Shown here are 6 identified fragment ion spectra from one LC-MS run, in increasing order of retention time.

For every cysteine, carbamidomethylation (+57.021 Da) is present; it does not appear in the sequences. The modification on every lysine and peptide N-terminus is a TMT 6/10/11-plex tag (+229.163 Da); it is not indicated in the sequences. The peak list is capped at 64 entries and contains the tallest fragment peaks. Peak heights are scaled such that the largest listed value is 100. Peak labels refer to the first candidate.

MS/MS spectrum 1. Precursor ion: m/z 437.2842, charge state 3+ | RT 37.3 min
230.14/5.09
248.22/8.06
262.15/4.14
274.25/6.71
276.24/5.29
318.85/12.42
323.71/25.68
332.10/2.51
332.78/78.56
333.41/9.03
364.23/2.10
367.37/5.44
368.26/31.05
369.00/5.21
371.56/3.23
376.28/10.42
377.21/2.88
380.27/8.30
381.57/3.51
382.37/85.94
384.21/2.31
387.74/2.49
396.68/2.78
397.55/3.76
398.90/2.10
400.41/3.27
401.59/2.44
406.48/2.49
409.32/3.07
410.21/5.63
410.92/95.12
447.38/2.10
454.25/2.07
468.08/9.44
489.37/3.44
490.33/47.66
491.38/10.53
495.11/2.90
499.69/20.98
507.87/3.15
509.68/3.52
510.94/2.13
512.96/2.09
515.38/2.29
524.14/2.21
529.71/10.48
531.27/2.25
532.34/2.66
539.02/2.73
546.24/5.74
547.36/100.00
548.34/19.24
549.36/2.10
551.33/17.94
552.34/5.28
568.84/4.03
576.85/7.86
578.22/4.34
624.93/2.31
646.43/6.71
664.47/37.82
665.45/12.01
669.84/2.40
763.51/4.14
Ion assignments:
y1 +K	376.28
y3 +GG	490.33
y4 +G	547.36
y6²⁺ +LV	380.27
b3 +HAL	551.33
b4 +L	664.47
b4²⁺	332.78
b5 +V	763.51
b5²⁺	382.37
b6²⁺ +G	410.92
b8²⁺ +GG	468.08
y5²⁺ or b4-H2O²⁺	323.71
y1 M+1	377.21
y3 M+1	491.38
y4 M+1	548.34
b3 M+1	552.34
b4 M+1	665.45
Call: HALLVGGGK
Match probability: 99%
Not ruled out: none
Error: +1.8 ppm | Bond coverage: 5 of 8 | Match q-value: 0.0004 | Precursor neutral mass: 1308.831 Da

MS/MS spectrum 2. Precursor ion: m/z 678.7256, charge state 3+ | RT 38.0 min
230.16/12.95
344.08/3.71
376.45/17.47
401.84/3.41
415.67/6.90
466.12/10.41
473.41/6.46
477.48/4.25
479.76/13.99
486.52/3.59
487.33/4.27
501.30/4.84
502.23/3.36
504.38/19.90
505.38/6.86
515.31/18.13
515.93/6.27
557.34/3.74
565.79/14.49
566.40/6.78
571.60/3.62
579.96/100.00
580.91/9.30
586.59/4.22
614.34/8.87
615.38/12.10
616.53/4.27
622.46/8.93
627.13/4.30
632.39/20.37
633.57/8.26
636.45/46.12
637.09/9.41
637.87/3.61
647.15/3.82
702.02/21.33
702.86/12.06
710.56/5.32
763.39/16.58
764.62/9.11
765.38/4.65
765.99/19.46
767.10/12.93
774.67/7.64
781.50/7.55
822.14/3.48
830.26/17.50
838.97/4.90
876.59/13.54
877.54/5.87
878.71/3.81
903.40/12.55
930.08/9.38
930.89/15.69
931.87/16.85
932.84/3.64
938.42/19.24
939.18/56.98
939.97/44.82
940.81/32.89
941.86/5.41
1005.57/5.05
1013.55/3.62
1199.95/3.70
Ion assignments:
y1 +K	376.45
y2 +Q	504.38
y3 +Q	632.39
y4 +M	763.39
y5 +L	876.59
y6 +E	1005.57
y9²⁺ +KQA	781.50
b1 +N	344.08
b2 +E	473.41
b4²⁺ +KQ	479.76
b5²⁺ +A	515.31
b6²⁺ +E	579.96
b7²⁺ +L	636.45
b8²⁺ +M	702.02
b9²⁺ +Q	765.99
b10²⁺ +Q	830.26
y2-NH3	487.33
y3-H2O	614.34
y3-NH3	615.38
y2 M+1	505.38
y3-NH3 M+1	616.53
y3 M+1	633.57
y5 M+1	877.54
Call: NEKQAELMQQK
Match probability: 99%
Not ruled out: none
Error: +0.1 ppm | Bond coverage: 9 of 10 | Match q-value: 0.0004 | Precursor neutral mass: 2033.155 Da

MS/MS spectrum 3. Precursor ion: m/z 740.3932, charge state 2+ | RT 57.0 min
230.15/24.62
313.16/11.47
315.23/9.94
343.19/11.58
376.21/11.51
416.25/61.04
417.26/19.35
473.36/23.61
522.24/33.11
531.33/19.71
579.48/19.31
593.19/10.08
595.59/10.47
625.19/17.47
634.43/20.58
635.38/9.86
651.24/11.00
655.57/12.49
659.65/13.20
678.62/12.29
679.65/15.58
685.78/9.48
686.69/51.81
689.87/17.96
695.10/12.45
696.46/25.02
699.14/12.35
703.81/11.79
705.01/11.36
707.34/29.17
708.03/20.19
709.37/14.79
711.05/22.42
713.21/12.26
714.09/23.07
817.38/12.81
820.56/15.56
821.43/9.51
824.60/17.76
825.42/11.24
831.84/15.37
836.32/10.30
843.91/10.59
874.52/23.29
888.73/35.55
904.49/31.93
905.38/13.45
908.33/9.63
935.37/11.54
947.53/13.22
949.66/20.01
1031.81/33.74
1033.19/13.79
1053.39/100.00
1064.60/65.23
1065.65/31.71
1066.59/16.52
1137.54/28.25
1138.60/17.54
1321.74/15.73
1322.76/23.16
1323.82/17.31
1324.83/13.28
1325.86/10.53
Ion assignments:
y4	416.25
y5 +D	531.33
y10	1137.54
b1 +I	343.19
b4 +AGY	634.43
b5 +W	820.56
b6 +E	949.66
b7 +D	1064.60
a1	315.23
y4 M+1	417.26
b4 M+1	635.38
b5 M+1	821.43
b7 M+1	1065.65
y10 M+1	1138.60
Call: IAGYWEDGLAR
Match probability: 99%
Not ruled out: none
Error: -0.1 ppm | Bond coverage: 5 of 10 | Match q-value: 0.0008 | Precursor neutral mass: 1478.772 Da

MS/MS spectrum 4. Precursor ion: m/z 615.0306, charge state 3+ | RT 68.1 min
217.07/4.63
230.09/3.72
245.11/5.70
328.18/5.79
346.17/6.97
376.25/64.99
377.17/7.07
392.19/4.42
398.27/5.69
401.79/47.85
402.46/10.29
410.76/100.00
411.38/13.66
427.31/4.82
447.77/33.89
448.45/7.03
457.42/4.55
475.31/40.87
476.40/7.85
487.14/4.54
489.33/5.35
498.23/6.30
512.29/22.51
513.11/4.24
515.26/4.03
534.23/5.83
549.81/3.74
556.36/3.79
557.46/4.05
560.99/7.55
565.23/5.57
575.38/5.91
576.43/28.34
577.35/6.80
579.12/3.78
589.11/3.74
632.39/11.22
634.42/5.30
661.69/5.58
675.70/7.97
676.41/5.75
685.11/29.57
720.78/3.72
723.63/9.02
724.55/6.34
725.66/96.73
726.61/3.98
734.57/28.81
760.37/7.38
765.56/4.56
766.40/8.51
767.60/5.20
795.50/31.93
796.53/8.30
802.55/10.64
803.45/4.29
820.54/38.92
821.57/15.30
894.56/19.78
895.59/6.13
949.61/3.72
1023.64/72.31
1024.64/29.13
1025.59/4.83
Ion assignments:
y1 +K	376.25
y3 +TV	576.43
y4 +F	723.63
y5 +P	820.54
y5²⁺	410.76
y6 +E	949.61
b4	632.39
b5 +Y	795.50
b6 +V	894.56
b6²⁺	447.77
b7 +E	1023.64
b7²⁺	512.29
b8²⁺ +P	560.99
b9²⁺ +F	634.42
b10²⁺ +T	685.11
b11²⁺ +V	734.57
y5-H2O	802.55
b11-H2O²⁺	725.66
y2 or y6²⁺	475.31
y1 M+1	377.17
y3 M+1	577.35
b5 M+1	796.53
y5-H2O M+1	803.45
y5 M+1	821.57
b6 M+1	895.59
b7 M+1	1024.64
Call: VVGFYVEPFTVK
Match probability: 99%
Not ruled out: none
Error: +0.1 ppm | Bond coverage: 8 of 11 | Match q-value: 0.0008 | Precursor neutral mass: 1842.070 Da

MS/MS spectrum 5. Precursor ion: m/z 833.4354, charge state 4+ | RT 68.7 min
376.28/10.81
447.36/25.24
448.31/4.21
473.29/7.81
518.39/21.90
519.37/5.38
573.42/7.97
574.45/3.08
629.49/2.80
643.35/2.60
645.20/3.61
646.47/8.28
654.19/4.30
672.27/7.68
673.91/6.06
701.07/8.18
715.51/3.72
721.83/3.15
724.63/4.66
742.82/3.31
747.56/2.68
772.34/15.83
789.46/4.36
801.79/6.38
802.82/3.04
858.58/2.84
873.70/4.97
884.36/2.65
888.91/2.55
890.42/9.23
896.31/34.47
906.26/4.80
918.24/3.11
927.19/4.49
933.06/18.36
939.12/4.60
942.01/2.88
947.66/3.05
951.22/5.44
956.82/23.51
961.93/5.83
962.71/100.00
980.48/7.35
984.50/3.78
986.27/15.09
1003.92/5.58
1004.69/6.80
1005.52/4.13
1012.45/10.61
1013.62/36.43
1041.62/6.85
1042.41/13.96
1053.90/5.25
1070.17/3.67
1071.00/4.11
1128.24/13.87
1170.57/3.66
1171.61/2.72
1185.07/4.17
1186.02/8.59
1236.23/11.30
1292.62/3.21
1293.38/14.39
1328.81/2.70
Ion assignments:
y1 +K	376.28
y2 +A	447.36
y3 +A	518.39
y4 +Q	646.47
y5 +T	747.56
y7 +TN	962.71
y18²⁺	1042.41
b14²⁺	906.26
b15²⁺ +T	956.82
b17²⁺ +IG	1041.62
b18²⁺ +G	1070.17
b20²⁺ +DD	1185.07
b22²⁺ +TN	1292.62
a3	473.29
y2 M+1	448.31
y3 M+1	519.37
Call: AAEQLMMDQVTILHTIGGDDTNTQAAK
Match probability: 99%
Not ruled out: none
Error: +3.7 ppm | Bond coverage: 11 of 26 | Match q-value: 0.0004 | Precursor neutral mass: 3329.712 Da

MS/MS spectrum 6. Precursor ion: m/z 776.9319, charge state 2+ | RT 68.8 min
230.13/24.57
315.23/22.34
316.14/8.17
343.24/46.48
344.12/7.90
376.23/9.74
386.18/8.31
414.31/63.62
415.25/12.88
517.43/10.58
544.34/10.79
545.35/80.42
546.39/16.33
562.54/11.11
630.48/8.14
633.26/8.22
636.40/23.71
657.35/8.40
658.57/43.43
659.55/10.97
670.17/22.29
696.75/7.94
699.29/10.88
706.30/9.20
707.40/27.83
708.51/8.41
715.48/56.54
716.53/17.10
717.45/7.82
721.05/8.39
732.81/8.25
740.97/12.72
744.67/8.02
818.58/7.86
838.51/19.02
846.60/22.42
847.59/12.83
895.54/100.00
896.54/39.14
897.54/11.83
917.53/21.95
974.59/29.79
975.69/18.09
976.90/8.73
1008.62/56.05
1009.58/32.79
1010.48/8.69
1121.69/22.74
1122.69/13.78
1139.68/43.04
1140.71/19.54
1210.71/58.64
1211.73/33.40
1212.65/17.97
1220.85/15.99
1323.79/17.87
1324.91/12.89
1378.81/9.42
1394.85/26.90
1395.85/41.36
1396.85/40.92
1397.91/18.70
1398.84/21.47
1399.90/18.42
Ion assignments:
y6	636.40
y7 +A	707.40
y8 +M	838.51
y9 +G	895.54
y10 +L	1008.62
y11 +M	1139.68
y12 +A	1210.71
b1 +L	343.24
b2 +A	414.31
b3 +M	545.35
b4 +L	658.57
b5 +G	715.48
b6 +M	846.60
b7 +A	917.53
b8 +G	974.59
b9 +F	1121.69
b10 +V	1220.85
b12 +SA	1378.81
a3	517.43
a4	630.48
a6	818.58
a1 or y3-H2O	315.23
b3 M+1	546.39
b4 M+1	659.55
y7 M+1	708.51
b5 M+1	716.53
b6 M+1	847.59
y9 M+1	896.54
b8 M+1	975.69
y10 M+1	1009.58
b9 M+1	1122.69
y11 M+1	1140.71
y12 M+1	1211.73
Call: LAMLGMAGFVSAR
Match probability: 99%
Not ruled out: none
Error: +1.6 ppm | Bond coverage: 11 of 12 | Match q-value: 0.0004 | Precursor neutral mass: 1551.849 Da

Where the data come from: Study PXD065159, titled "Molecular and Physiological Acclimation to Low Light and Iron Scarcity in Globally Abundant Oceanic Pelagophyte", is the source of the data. Species: Pelagomonas calceolata. Experimental condition: strain: CCMP1756; material: cells; medium: Aquil synthetic seawater; mixed conditions: iron replete, deplete and resupply at high and low light, day and night, plus pooled reference; fraction: 9. The proteins were cleaved with trypsin. Which instrument and fragmentation? LTQ Orbitrap Velos and CID. Expect fragment mass errors of up to 0.5 m/z.